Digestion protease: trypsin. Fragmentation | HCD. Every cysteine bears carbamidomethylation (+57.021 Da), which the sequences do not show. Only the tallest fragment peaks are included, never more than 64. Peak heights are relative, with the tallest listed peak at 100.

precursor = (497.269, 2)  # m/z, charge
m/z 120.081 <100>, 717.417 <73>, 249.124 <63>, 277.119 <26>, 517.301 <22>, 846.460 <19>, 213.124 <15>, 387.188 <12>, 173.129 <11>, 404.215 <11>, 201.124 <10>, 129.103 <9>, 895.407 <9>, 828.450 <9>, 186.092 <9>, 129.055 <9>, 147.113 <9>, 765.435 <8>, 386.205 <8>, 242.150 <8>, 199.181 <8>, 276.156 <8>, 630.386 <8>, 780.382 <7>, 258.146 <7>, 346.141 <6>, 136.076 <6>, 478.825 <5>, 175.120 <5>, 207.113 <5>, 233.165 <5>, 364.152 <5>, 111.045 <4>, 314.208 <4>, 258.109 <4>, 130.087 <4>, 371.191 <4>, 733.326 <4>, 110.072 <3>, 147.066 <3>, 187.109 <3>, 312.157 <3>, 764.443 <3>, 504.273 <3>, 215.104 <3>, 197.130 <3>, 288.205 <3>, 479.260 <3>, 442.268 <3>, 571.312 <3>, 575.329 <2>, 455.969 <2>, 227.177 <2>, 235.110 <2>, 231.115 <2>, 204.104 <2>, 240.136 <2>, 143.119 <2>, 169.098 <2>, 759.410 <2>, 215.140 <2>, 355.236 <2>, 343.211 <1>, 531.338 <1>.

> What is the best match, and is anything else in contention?
* FESILQEK (prob. 99%)

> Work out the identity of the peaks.
147.113 y1 | 276.156 y2 | 404.215 y3 | 517.301 y4 | 630.386 y5 | 717.417 y6 | 846.460 y7 | 277.119 b2 | 364.152 b3 | 129.103 y1-H2O | 130.087 y1-NH3 | 258.146 y2-H2O | 386.205 y3-H2O | 387.188 y3-NH3 | 828.450 y7-H2O | 346.141 b3-H2O | 249.124 a2 | 173.129 int. SI-CO | 199.181 int. IL-CO | 201.124 int. SI | 227.177 int. IL | 242.150 int. LQ | 258.109 int. QE | 314.208 int. SIL | 355.236 int. ILQ | 371.191 int. LQE | 442.268 int. SILQ | 120.081 immonium F

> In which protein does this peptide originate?
E3 ISG15--protein ligase HERC5 (HERC5, Q9UII4), residues 131 to 138.

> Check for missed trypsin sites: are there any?
No missed cleavages.

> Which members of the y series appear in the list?
y1, y2, y3, y4, y5, y6 and y7.